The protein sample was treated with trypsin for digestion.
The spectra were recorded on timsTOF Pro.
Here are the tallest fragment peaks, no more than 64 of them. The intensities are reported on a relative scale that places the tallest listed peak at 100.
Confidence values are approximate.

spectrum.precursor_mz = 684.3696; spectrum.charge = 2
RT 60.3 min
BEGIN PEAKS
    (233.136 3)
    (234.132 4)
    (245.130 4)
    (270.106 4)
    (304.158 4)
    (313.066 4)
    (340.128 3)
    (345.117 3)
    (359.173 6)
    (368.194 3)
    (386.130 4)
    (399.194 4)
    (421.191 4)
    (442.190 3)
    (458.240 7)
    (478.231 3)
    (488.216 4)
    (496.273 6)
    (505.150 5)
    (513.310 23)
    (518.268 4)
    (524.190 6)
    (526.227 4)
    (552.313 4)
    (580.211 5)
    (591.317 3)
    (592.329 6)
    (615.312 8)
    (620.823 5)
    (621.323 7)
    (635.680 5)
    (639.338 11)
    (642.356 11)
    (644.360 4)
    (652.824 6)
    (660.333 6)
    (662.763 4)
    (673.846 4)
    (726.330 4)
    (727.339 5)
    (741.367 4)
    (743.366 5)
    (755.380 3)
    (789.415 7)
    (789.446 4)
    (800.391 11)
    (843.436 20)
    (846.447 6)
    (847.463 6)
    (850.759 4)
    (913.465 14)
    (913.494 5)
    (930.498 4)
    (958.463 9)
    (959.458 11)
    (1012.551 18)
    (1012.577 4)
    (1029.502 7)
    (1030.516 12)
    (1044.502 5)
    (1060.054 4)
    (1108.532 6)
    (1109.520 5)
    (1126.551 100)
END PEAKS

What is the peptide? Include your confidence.
KIPADGFSLYTR
Probability: 99%
Also possible: none

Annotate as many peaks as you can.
{"488.216": "internal-PADGF", "552.313": "y4", "843.436": "y7", "958.463": "y8", "1029.502": "y9", "1108.532": "y10-H2O", "1109.520": "y10-NH3", "1126.551": "y10"}